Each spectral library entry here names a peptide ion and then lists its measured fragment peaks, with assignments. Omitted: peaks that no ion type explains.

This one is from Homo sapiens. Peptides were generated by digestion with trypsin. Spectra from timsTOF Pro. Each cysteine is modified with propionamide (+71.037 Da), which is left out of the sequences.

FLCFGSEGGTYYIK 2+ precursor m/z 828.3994
233.17	1439 a2
379.15	963 internal CFG
423.26	891 y3
435.21	5545 b3
670.34	865 y5-NH3
801.42	4083 y7
819.38	1759 p-H2O 2+
930.46	3277 y8
1017.49	3912 y9
1074.51	10000 y10
1221.58	8719 y11
1377.63	1286 y12-H2O
1395.62	9569 y12
Assignment confidence: confident, 99%

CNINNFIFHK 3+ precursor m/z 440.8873
266.16	5972 y2-H2O
284.17	6587 y2
376.16	3713 internal NNF
402.18	4092 b3
431.24	9287 y3
544.33	10000 y4
613.24	4644 b5-NH3
630.27	7759 b5
691.39	6445 y5
805.43	6226 y6
902.46	3633 y7-NH3
919.48	3950 y7
Assignment confidence: confident, 99%

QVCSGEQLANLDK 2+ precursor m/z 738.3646
375.22	1552 y3
384.17	1175 b3-H2O
385.16	1393 b3-NH3
402.19	584 b3
489.27	2961 y4
560.30	3185 y5
658.25	1025 b6-NH3
665.83	539 y12-NH3 2+
673.39	2540 y6
674.32	547 y12 2+
675.28	543 b6
784.42	563 y7-NH3
786.32	1430 b7-NH3
801.44	2779 y7
899.39	1811 b8-NH3
916.42	603 b8
930.50	689 y8
970.43	964 b9-NH3
987.51	2471 y9
1074.54	7224 y10
1084.48	563 b10-NH3
1248.59	10000 y11
Assignment confidence: confident, 99%